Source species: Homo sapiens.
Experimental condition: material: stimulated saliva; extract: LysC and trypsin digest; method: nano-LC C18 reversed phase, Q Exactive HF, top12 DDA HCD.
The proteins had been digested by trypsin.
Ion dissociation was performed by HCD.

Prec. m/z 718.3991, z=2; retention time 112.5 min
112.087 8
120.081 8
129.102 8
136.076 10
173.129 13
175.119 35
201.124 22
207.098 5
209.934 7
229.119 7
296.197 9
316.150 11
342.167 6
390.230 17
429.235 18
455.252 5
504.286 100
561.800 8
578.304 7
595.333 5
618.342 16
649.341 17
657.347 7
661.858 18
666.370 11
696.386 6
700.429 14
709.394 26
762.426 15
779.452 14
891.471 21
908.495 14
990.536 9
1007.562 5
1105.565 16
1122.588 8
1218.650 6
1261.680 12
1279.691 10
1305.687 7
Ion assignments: y1 +R at 175.119 | y4 +TYR at 595.333 | y5 +A at 666.370 | y6 +I at 779.452 | y6++ at 390.230 | y7 +E at 908.495 | y8 +V at 1007.562 | y8++ at 504.286 | y9 +D at 1122.588 | y9++ at 561.800 | y10++ +L at 618.342 | y11++ +S at 661.858 | b2 +LS at 201.124 | b4 +LD at 429.235 | b6 +VE at 657.347 | b11 at 1261.680 | y4-NH3 at 578.304 | y5-NH3 at 649.341 | y6-NH3 at 762.426 | y7-NH3 at 891.471 | y8-NH3 at 990.536 | y10-NH3 at 1218.650 | y11-NH3 at 1305.687 | b3-H2O at 296.197 | a2 at 173.129 | p-H2O++ at 709.394 | int(LD) at 229.119 | int(SLD) at 316.150 | Imm-R-NH3 at 112.087 | Imm-Y at 136.076
Call: LSLDVEIATYRR, probability 0.99
Modifications: none | Elemental formula: C63H106N18O20 | Theoretical neutral mass: 1434.7831 Da | Error: +0.4 ppm | Explained intensity: 85% | Backbone bonds with an ion: 9 of 11 | Protein's organism: Homo sapiens | Measured neutral mass: 1434.784 Da